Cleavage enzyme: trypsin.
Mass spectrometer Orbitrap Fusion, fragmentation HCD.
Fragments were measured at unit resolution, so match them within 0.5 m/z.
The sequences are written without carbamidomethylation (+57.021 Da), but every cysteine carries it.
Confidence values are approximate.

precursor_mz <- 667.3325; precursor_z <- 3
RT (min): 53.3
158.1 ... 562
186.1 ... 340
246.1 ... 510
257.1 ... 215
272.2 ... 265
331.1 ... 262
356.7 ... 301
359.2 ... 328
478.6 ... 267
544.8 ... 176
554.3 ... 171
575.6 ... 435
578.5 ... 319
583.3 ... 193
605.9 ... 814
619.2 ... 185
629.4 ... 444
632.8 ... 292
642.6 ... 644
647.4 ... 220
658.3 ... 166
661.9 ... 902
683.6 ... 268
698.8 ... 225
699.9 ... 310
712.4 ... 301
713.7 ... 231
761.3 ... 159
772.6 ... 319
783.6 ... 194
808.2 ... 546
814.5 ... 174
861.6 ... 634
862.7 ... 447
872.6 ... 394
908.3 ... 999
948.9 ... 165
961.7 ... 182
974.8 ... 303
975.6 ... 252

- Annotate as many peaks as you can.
  158.1 is a2+ | 186.1 is b2+ | 257.1 is b3+ | 478.6 is y9++ | 575.6 is y5+ | 578.5 is y11++ | 605.9 is y17+++ | 629.4 is y18+++ | 642.6 is y12++ | 698.8 is y13++ | 712.4 is y6+ | 772.6 is y14++ | 783.6 is y7+ | 808.2 is y15++ | 872.6 is y16++ | 908.3 is y17++

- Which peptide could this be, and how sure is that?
  NAAEAFLKAEATAHAEAER (confidence 99%)